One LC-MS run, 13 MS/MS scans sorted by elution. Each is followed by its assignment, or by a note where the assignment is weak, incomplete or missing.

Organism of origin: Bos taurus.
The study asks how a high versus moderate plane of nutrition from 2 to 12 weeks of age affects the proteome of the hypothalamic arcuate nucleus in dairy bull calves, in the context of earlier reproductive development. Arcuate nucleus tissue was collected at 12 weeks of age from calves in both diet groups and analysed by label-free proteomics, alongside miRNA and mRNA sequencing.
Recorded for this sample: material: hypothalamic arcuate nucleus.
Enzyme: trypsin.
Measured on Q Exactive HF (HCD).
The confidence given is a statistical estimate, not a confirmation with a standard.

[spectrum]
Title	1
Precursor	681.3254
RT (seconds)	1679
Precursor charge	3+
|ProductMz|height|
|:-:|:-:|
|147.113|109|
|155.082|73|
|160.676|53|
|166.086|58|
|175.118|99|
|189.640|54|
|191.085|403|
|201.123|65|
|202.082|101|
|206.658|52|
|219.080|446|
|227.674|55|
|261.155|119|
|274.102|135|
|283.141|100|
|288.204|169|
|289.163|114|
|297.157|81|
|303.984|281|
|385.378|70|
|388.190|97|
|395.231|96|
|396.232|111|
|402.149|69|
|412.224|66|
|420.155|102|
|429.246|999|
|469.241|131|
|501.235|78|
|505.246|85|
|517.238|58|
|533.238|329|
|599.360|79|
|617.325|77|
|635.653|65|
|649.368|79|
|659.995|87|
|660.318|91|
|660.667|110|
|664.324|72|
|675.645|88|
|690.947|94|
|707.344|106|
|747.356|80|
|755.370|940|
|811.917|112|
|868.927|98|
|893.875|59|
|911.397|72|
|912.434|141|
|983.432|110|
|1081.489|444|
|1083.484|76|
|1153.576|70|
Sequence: M[Oxidation]ASNLPSTADSSHQAVPANK 0.90
Calculated monoisotopic mass: 2040.9535 Da | Precursor mass error: +0.4 ppm | Intensity explained: 61% | Source protein: Spermatosis associated serine rich 2 like (SPATS2L, A0A3Q1NMR2)
Assigned peaks:
147.113 → y1
155.082 → b2-CH4SO
191.085 → a2
202.082 → int(SN)
219.080 → b2
261.155 → y2
274.102 → int(ADS)
283.141 → int(PAN)
402.149 → b4-H2O
412.224 → y4-NH3
420.155 → b4
429.246 → y4
469.241 → b5-CH4SO
505.246 → a5
533.238 → b5
599.360 → y6
659.995 → precursor-CH4SO+++
675.645 → precursor-NH3+++
755.370 → y15++
811.917 → y16++
868.927 → y17++
912.434 → y18++
1153.576 → y11

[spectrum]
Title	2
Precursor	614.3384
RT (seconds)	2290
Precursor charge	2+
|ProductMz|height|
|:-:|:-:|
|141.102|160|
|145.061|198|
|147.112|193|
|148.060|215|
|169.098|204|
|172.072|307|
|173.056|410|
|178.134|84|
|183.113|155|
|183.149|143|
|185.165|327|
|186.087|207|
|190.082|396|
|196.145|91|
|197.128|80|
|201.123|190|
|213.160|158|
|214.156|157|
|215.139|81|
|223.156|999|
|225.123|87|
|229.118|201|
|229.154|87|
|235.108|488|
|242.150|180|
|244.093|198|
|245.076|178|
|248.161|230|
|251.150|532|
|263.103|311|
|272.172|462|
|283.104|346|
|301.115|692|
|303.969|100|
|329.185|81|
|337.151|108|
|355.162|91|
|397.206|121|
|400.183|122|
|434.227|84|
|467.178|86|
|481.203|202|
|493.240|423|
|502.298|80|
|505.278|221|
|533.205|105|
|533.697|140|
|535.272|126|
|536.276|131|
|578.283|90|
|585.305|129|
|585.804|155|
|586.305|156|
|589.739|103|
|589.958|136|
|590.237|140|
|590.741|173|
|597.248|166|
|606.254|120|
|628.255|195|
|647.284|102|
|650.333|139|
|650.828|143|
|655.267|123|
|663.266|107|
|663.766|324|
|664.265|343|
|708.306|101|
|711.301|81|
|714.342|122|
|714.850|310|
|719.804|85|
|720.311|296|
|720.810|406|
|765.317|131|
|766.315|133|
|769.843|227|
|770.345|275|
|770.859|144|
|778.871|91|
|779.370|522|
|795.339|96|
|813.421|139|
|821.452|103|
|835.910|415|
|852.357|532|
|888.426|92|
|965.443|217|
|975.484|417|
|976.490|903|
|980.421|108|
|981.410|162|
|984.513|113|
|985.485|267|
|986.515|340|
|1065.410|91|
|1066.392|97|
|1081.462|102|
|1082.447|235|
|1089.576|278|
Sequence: LQNEIQNLQK 0.80
Assigned peaks:
147.112 → y1
214.156 → a2
225.123 → b2-NH3
242.150 → b2
502.298 → y4
986.515 → y8
Another precursor seems to contribute: DFLGSSEESEK [z=2] - b2 263.103, y6 708.306, y7 795.339, y8 852.357, y9 965.443

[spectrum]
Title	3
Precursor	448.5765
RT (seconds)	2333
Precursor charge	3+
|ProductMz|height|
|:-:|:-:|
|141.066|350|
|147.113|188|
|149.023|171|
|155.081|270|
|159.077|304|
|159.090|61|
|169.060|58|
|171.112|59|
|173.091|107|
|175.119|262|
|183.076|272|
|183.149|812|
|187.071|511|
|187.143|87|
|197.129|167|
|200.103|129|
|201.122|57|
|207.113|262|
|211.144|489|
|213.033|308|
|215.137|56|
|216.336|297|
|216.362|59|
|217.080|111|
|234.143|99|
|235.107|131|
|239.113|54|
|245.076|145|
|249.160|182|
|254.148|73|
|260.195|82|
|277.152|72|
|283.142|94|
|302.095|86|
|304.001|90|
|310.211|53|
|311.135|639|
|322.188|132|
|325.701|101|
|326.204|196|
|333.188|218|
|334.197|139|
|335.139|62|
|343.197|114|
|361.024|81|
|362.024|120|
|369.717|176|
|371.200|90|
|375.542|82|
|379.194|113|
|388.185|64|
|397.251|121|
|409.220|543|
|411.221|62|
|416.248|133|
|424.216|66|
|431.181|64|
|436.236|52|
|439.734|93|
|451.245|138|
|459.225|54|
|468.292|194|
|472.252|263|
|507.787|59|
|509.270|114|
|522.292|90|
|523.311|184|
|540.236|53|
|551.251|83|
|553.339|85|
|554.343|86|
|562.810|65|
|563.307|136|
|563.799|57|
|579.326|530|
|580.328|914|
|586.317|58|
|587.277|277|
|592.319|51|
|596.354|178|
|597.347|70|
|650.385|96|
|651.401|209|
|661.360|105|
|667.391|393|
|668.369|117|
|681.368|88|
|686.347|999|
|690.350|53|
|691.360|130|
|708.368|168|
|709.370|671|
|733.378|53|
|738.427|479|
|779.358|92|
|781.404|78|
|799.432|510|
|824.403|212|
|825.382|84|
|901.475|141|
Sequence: EAQLYAAQAHLK isolated at M+1 0.90
Calculated monoisotopic mass: 1341.7041 Da | Intensity explained: 29%
Assigned peaks:
147.113 → y1
173.091 → a2
183.076 → b2-H2O
260.195 → y2
311.135 → b3-H2O
322.188 → int(AHL)
334.197 → y6++
369.717 → y7++
397.251 → y3
424.216 → b4-H2O
451.245 → y8++
468.292 → y4
507.787 → y9++
563.307 → y10-NH3++
579.326 → y5-NH3
580.328 → y5-NH3 M+1
587.277 → b5-H2O
596.354 → y5
667.391 → y6
738.427 → y7
901.475 → y8

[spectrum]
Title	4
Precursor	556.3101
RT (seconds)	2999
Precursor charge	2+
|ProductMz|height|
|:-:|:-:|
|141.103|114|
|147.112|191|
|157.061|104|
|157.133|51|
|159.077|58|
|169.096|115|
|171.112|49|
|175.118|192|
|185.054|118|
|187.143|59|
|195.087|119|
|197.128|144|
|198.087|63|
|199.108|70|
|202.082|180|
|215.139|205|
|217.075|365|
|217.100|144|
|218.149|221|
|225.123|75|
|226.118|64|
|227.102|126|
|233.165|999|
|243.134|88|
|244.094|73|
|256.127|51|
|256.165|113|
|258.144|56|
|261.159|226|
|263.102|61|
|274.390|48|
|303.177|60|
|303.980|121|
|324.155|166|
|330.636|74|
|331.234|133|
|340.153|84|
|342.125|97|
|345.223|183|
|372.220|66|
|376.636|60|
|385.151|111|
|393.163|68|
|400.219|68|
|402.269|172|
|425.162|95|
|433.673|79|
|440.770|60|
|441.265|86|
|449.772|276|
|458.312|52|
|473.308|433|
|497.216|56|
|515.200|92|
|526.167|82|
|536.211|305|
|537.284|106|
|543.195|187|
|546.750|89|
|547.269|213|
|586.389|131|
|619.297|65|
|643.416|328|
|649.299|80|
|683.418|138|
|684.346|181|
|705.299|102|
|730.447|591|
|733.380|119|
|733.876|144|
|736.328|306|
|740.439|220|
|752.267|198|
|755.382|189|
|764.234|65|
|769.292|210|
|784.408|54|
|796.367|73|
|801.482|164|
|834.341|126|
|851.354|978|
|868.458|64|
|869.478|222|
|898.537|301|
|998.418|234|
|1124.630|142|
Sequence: ELEGPQIAVR 0.90
Calculated monoisotopic mass: 1110.6033 Da | Precursor mass error: +2.1 ppm | Intensity explained: 10% | Source protein: Golgi associated, gamma adaptin ear containing, ARF binding protein 3 (GGA3, G5E690)
Assigned peaks:
175.118 → y1
215.139 → a2
225.123 → b2-H2O
243.134 → b2
345.223 → y3
458.312 → y4
683.418 → y6
740.439 → y7
869.478 → y8
Another precursor seems to contribute: SNM[Oxidation]GHPEPASGLAALAK [z=3] - y1 147.112, b2 202.082, y2 218.149, y3 331.234, y4 402.269, y5 473.308, b5 543.195, y6 586.389, y7 643.416, y8 730.447, b7 769.292, y9 801.482, y10 898.537, y12 1124.630

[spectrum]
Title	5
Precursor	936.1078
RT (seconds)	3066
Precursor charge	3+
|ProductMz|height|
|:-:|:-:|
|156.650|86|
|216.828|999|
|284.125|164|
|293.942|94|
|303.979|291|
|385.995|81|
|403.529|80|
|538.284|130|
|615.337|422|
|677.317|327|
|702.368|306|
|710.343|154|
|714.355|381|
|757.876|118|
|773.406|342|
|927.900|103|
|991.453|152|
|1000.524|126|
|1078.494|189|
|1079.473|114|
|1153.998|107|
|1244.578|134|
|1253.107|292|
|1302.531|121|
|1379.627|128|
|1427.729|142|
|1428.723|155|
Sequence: DSVPVQGHQSQESPNSENLASPLEEK 0.90
Calculated monoisotopic mass: 2805.3053 Da | Precursor mass error: -1.3 ppm | Intensity explained: 47% | Source protein: Calmin (CLMN, A0A3Q1M7W6)
Assigned peaks:
284.125 → b3-H2O
615.337 → y5
702.368 → y6
714.355 → y13++
757.876 → y14++
773.406 → y7
1000.524 → y9
1244.578 → y23-NH3++
1253.107 → y23++
1379.627 → b13
1427.729 → y13
1428.723 → y13 M+1

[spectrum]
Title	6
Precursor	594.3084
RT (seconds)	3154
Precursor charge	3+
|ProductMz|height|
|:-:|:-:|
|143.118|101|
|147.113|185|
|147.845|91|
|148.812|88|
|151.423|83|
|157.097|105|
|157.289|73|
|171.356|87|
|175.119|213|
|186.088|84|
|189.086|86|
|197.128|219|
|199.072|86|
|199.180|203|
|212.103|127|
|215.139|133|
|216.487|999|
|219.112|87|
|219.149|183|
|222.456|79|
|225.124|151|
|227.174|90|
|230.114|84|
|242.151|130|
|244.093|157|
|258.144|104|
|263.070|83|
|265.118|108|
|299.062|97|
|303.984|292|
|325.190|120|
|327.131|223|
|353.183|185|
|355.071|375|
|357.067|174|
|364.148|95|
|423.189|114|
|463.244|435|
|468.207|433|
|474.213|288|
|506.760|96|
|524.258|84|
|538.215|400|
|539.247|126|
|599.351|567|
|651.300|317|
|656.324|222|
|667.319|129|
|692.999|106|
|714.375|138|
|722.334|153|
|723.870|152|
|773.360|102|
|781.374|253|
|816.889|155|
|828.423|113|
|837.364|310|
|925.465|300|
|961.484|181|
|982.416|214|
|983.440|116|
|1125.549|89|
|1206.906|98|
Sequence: VGELQELSPNDPQVQK 0.99
Calculated monoisotopic mass: 1779.9003 Da | Precursor mass error: +1.7 ppm | Intensity explained: 20% | Source protein: Cystatin E/M (CST6, Q5DPW9)
Assigned peaks:
147.113 → y1
157.097 → b2
258.144 → a3
463.244 → y8++
506.760 → y9++
599.351 → y5
656.324 → b6
714.375 → y6
828.423 → y7
925.465 → y8

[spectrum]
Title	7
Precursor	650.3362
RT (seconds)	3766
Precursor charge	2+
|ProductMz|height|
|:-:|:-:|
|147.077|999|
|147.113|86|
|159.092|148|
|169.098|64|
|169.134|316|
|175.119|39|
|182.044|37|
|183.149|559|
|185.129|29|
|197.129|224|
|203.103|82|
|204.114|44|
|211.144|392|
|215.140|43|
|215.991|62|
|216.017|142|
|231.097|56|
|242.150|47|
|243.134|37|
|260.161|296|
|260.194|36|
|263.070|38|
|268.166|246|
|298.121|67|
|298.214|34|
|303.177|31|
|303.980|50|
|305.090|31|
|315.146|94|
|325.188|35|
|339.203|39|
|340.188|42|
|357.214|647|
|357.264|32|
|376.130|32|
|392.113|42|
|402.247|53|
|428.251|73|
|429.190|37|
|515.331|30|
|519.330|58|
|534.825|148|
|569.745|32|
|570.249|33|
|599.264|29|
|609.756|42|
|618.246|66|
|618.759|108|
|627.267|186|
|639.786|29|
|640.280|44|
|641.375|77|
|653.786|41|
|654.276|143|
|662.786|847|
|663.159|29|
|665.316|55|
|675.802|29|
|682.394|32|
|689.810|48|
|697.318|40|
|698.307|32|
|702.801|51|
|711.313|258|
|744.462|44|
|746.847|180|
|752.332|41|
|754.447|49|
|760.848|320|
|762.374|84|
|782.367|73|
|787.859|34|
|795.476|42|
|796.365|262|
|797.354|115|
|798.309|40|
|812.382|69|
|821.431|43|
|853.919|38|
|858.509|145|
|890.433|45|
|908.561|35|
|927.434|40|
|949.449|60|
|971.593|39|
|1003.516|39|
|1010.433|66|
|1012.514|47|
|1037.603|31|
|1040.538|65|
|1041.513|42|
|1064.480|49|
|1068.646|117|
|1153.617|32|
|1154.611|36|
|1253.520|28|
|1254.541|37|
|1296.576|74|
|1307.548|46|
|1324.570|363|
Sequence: DM[Oxidation]ELIYPFKK 0.90
Calculated monoisotopic mass: 1298.6581 Da | Precursor mass error: -0.2 ppm | Intensity explained: 3% | Source protein: Epoxide hydrolase 1 (EPHX1, A0A3Q1M9R4)
Assigned peaks:
147.113 → y1
263.070 → b2
392.113 → b3
519.330 → y4
682.394 → y5
795.476 → y6
908.561 → y7
1037.603 → y8
Another precursor seems to contribute: WQNVHFHC[Carbamidomethyl]SGAPVAPLQ [z=3] - y1 147.077, y2 260.161, b2 315.146, y3 357.214, y4 428.251, b3 429.190, b5 665.316, b6 812.382, b7 949.449, b10 1253.520, b11 1324.570

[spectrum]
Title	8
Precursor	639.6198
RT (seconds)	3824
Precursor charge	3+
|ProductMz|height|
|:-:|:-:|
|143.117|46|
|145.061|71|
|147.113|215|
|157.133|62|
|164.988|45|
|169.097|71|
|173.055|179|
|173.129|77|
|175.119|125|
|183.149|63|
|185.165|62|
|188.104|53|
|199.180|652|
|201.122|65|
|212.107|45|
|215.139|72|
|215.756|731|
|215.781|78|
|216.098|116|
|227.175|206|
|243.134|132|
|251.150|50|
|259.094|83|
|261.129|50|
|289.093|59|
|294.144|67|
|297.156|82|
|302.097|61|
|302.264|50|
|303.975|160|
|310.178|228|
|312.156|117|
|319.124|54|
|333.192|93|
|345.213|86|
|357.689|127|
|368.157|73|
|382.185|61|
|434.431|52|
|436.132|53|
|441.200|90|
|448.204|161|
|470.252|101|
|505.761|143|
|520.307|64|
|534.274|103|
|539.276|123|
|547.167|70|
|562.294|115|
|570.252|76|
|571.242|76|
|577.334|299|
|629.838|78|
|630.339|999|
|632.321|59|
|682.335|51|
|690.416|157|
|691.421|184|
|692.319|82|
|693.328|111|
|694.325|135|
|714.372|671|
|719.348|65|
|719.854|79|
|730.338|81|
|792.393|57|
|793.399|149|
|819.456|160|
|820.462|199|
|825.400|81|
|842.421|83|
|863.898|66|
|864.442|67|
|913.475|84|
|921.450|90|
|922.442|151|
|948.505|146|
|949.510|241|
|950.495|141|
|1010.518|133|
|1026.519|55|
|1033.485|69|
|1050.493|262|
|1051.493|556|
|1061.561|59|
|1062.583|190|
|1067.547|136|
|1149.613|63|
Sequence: GDEC[Carbamidomethyl]QM[Oxidation]LGPAQPFHWK 0.99
Calculated monoisotopic mass: 1915.8345 Da | Precursor mass error: +1.6 ppm | Intensity explained: 19% | Source protein: Plectin (PLEC, A0A3Q1MRS3)
Assigned peaks:
145.061 → a2
147.113 → y1
173.055 → b2
302.097 → b3
333.192 → y2
357.689 → y5++
470.252 → y3
505.761 → y8++
534.274 → y9++
714.372 → y5
719.854 → y12-NH3++
825.400 → y6-NH3
863.898 → y14-H2O++
913.475 → y7
1010.518 → y8
1067.547 → y9
Another precursor seems to contribute: QSLEELGPIYK [z=2] - b2 216.098, y2 310.178, y5 577.334, y6 690.416, y7 819.456, y8 948.505

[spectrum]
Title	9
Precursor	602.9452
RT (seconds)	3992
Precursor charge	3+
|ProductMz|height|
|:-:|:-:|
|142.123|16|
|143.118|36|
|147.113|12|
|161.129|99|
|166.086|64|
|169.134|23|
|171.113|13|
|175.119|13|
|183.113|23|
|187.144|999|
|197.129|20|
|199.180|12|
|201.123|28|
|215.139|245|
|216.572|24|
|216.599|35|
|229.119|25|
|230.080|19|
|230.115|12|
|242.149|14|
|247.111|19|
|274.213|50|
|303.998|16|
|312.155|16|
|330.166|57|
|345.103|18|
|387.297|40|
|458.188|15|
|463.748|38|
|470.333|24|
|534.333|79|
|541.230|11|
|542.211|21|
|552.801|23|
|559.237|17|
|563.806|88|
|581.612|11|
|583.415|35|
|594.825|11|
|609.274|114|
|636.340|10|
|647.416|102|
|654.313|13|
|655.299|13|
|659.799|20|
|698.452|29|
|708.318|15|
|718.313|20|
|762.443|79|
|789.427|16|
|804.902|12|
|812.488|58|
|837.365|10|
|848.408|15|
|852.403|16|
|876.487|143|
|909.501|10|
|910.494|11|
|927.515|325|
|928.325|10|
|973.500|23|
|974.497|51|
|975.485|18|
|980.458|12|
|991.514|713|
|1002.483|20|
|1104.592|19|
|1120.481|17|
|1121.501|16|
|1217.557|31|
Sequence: VM[Oxidation]ELTPPWEHYC[Carbamidomethyl]TK 0.90
Calculated monoisotopic mass: 1805.8117 Da | Precursor mass error: +1.2 ppm | Intensity explained: 7% | Source protein: Auxilin (DNAJC6, Q27974)
Assigned peaks:
147.113 → y1
183.113 → b2-CH4SO
247.111 → b2
312.155 → b3-CH4SO
581.612 → precursor-CH4SO+++
609.274 → y9++
659.799 → y10++
708.318 → y5
837.365 → y6
1120.481 → y8
1217.557 → y9

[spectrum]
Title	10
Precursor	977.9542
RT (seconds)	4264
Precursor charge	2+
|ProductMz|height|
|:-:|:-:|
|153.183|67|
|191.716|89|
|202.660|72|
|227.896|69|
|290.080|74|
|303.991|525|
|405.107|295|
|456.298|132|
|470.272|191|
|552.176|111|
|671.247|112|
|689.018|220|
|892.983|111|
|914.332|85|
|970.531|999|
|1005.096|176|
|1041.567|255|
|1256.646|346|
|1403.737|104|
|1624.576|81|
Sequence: C[Carbamidomethyl]EDFFSQAPASASTPALR 0.90
Calculated monoisotopic mass: 1953.8891 Da | Precursor mass error: +2.4 ppm | Intensity explained: 55% | Source protein: Dystonin (DST, A0AAA9SCC2)
Assigned peaks:
290.080 → b2
405.107 → b3
552.176 → b4
914.332 → b7
970.531 → y10
1041.567 → y11
1256.646 → y13
1403.737 → y14

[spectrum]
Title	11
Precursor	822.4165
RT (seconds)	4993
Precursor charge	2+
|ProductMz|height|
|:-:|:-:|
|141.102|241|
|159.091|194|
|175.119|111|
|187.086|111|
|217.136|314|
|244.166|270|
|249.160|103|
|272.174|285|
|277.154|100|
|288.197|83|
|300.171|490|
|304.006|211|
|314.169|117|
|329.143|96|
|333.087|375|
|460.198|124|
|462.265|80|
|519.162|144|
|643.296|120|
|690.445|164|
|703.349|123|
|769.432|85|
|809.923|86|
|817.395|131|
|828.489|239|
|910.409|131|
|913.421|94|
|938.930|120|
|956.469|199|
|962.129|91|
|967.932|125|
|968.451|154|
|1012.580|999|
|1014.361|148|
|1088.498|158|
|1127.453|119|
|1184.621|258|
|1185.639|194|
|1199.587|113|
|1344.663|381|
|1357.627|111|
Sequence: IWC[Carbamidomethyl]GDPSPGIVAFPK 0.90
Calculated monoisotopic mass: 1642.8177 Da | Precursor mass error: +0.4 ppm | Intensity explained: 49% | Source protein: Tyrosine-protein kinase receptor (NTRK2, A0A3Q1LT44)
Assigned peaks:
159.091 → immonium W
244.166 → y2
272.174 → a2
300.171 → b2
333.087 → int(C[Carbamidomethyl]GD)
460.198 → b3
462.265 → y4
519.162 → int(WC[Carbamidomethyl]GD)
828.489 → y8
1012.580 → y10
1184.621 → y12
1344.663 → y13

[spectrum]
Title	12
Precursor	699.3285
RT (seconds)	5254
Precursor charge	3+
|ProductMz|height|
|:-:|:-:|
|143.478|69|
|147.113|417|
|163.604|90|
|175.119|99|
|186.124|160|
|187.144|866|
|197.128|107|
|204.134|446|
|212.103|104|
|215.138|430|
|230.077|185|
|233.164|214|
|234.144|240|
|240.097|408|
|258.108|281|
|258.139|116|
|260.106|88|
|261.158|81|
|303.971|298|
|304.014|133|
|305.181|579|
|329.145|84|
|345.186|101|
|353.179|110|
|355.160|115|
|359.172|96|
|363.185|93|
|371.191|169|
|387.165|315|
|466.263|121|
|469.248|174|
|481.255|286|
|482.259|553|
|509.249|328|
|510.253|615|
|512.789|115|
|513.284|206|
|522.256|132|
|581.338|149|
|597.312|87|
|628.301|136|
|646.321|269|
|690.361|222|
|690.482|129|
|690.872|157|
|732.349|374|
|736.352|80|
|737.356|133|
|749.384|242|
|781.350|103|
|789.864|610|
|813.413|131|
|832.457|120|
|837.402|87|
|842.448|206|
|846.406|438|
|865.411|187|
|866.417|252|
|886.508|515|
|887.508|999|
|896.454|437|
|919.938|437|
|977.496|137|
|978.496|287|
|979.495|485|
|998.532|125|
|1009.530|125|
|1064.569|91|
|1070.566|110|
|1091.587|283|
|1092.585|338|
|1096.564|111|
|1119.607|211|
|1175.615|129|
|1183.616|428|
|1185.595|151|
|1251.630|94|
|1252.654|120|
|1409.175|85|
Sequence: EQFLDGDGWTERWIESK 0.99
Calculated monoisotopic mass: 2094.9647 Da | Precursor mass error: -0.5 ppm | Intensity explained: 23% | Source protein: Calreticulin (CALR, P52193)
Assigned peaks:
147.113 → y1
230.077 → int(GDG)
234.144 → y2
240.097 → b2-H2O
258.108 → b2
363.185 → y3
387.165 → b3-H2O
646.321 → y10++
732.349 → y12++
781.350 → y13-NH3++
789.864 → y13++
837.402 → y14-H2O++
846.406 → y14++
919.938 → y15++

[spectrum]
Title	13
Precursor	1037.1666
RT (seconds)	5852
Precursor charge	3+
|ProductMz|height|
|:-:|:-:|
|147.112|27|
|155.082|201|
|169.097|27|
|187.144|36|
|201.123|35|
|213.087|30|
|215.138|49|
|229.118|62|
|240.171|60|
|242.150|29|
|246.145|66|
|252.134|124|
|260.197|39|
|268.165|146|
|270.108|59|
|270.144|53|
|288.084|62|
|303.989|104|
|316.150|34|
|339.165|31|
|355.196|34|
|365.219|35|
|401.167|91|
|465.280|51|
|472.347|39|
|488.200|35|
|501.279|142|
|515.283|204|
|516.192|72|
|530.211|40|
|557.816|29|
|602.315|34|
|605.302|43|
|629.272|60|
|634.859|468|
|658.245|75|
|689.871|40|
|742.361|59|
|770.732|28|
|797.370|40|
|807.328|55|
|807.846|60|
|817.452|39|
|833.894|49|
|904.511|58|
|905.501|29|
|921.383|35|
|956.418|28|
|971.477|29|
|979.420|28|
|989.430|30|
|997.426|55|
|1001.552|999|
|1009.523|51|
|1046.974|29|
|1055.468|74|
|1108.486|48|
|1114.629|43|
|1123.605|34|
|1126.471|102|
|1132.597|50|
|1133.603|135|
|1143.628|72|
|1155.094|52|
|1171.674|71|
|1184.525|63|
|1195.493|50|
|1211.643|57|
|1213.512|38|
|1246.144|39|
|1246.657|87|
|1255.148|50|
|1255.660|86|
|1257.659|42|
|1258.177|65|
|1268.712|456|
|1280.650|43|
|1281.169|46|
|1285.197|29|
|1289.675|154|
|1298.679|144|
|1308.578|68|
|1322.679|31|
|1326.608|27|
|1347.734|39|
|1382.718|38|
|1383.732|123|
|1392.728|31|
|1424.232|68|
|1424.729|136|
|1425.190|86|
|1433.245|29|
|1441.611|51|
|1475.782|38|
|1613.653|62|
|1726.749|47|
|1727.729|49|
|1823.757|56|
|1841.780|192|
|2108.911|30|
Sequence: EEDFHPELESLDGDLDPGLPSTEDVILK 0.99
Calculated monoisotopic mass: 3108.4663 Da | Precursor mass error: +3.8 ppm | Intensity explained: 56% | Source protein: GIT ArfGAP 1 (GIT1, A0A3Q1M7Q3)
Assigned peaks:
147.112 → y1
155.082 → int(PG)
187.144 → y3++
201.123 → int(SL)
213.087 → int(DP)
229.118 → int(LD)
260.197 → y2
268.165 → int(PGL)
270.108 → int(DPG)
288.084 → int(DGD)
316.150 → int(SLD)
355.196 → int(GLPS)
365.219 → int(PGLP)
401.167 → int(LDGD)
472.347 → y4
501.279 → y9++
530.211 → int(PSTED)
557.816 → y10++
634.859 → y12++
658.245 → b5
807.328 → b14++
817.452 → y7
904.511 → y8
921.383 → b16++
979.420 → b8-H2O
989.430 → b18-H2O++
997.426 → b8
1001.552 → y9
1114.629 → y10
1126.471 → b9
1171.674 → y11
1195.493 → b10-H2O
1213.512 → b10
1268.712 → y12
1308.578 → b11-H2O
1326.608 → b11
1383.732 → y13
1441.611 → b12
1613.653 → b14
1726.749 → b15
1823.757 → b16-H2O
1841.780 → b16
2108.911 → b19